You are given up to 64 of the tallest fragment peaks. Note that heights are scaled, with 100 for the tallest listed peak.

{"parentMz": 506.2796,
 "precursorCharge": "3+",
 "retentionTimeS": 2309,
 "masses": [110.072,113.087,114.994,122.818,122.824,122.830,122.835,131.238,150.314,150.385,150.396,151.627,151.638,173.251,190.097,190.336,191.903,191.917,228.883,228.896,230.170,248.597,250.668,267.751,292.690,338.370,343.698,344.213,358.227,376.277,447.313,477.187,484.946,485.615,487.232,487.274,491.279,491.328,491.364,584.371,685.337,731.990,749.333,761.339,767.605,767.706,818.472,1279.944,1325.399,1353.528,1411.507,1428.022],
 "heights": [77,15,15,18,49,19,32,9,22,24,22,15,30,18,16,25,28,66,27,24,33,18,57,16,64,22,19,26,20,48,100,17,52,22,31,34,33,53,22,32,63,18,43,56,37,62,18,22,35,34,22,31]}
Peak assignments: y1 +K(tmt) = 376.277 | y2 +A = 447.313 | y3 +H = 584.371 | y3 2+ = 292.690 | b2 +(tmt)-AG = 358.227 | b3 +E = 487.274 | b5 +M(ox)D = 749.333 | b5-CH4SO = 685.337 | precursor-CH4SO 3+ = 484.946 | Imm-H = 110.072 | intact tag = 230.170
Candidate: (tmt)-AGEM(ox)DLAHAK(tmt)
Estimated probability: 99%
Monoisotopic mass: 1515.8121 Da; Mass error: +3.2 ppm; Measured neutral mass: 1515.817 Da; Order not shown by the fragments: A1-G2, M4-D5, L6-A7

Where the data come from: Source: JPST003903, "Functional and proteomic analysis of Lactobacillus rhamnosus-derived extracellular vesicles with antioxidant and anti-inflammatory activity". The sample was obtained from Lacticaseibacillus rhamnosus. Peptides were produced with trypsin as the protease. MS/MS fragmentation: HCD.